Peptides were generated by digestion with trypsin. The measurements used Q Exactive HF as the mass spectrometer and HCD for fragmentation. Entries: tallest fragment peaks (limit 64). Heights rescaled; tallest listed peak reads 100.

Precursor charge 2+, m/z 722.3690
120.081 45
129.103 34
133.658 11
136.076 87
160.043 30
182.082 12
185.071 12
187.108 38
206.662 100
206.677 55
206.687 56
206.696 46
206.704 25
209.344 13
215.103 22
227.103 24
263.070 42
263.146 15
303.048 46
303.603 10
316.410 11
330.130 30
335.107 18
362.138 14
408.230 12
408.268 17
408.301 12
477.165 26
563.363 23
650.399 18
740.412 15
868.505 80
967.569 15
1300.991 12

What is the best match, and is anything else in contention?
DVDM(+15.99)VFASFIRK, 99%

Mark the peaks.
120.081 imm. F; 129.103 y(1)-H2O; 187.108 a(2); 215.103 b(2); 330.130 b(3); 362.138 VDM(+15.99) internal; 477.165 b(4); 563.363 y(4); 650.399 y(5); 868.505 y(7); 967.569 y(8)

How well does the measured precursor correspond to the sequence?
Calculated m/z 722.3687 implies an error of +0.5 ppm.

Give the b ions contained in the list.
b2, b3 and b4.

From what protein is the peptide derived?
Pyruvate kinase PKM (PKM, P14618), residues 236 to 247.